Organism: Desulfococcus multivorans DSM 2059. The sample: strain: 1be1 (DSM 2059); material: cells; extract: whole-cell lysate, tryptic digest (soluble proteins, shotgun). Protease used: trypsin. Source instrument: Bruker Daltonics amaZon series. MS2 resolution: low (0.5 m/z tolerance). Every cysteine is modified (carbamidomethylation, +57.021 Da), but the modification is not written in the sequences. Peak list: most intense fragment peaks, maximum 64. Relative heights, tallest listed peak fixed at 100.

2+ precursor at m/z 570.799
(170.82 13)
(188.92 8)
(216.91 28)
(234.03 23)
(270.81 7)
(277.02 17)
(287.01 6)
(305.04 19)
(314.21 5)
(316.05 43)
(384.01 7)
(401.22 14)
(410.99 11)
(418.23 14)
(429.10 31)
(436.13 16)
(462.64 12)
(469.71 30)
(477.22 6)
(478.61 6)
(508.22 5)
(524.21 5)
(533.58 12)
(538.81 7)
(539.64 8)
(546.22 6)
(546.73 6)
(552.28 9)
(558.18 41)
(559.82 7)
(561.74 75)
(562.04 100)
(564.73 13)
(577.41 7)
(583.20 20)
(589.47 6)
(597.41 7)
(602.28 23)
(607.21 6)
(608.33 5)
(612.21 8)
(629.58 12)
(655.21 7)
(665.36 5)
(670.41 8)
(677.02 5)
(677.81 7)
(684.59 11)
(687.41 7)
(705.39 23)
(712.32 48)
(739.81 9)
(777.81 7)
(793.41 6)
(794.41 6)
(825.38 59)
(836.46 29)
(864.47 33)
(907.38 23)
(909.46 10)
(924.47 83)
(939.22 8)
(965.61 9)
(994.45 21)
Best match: SEVIEFMASK, almost certain, 99%
Chemical formula: C50H81N11O17S
Theoretical neutral mass: 1139.5533 Da
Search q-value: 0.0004
Protein's organism: Desulfococcus multivorans
Neutral mass: 1139.583 Da
Order not shown by the fragments: S1-E2
Peaks accounted for: 234.03 y_2 | 305.04 y_3 | 436.13 y_4 | 583.20 y_5 | 712.32 y_6 | 825.38 y_7 | 924.47 y_8 | 462.64 y_8 2+ | 216.91 b_2 | 316.05 b_3 | 429.10 b_4 | 558.18 b_5 | 705.39 b_6 | 836.46 b_7 | 907.38 b_8 | 994.45 b_9 | 287.01 y_3-H2O | 410.99 b_4-H2O | 687.41 b_6-H2O | 188.92 a_2 | 401.22 a_4 | 562.04 parent-H2O 2+